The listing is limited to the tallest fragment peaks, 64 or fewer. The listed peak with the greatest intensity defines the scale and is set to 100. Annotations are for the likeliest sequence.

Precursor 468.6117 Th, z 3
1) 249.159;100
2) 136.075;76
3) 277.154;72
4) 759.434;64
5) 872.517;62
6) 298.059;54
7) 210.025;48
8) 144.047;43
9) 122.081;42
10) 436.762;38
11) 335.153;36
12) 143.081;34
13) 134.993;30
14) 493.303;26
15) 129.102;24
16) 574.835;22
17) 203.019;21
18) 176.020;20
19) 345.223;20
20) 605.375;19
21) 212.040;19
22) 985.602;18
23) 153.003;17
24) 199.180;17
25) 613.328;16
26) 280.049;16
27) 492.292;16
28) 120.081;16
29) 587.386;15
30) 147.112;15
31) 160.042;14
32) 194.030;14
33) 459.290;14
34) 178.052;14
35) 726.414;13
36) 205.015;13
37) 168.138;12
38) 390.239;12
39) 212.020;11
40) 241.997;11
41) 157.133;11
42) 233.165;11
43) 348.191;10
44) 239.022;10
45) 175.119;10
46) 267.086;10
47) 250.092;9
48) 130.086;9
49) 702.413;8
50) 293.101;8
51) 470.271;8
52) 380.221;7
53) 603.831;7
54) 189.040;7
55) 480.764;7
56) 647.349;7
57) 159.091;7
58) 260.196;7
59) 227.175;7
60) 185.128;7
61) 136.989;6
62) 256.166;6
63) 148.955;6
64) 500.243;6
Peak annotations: 147.112 y1+ +K; 260.196 y2+ +L; 459.290 y4+ +AQ; 587.386 y5+ +K; 759.434 y7+ +GD; 380.221 y7++; 872.517 y8+ +I; 436.762 y8++; 985.602 y9+ +I; 493.303 y9++; 574.835 y10++ +Y; 143.081 b2+ +AA; 256.166 b3+ +L; 702.413 b7+; 129.102 y1-H2O+; 130.086 y1-NH3+; 348.191 ALY internal; 390.239 LYI internal; 136.075 Imm-Y
Best hit: AALYIIGDKAQLK
P(correct): 0.99
Formula: C65H110N16O18
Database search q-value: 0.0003
From protein: Myotubularin-related protein 5 (Sbf1, Q6ZPE2)

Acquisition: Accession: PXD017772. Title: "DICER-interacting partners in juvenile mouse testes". The sample comes from Mus musculus. Sample details: material: testis lysate; time: 17-18 days postpartum; treatment: anti-DICER immunoprecipitation; extract: immunoprecipitate, on-bead trypsin digest. Digested with trypsin. Measured on Q Exactive HF-X (HCD).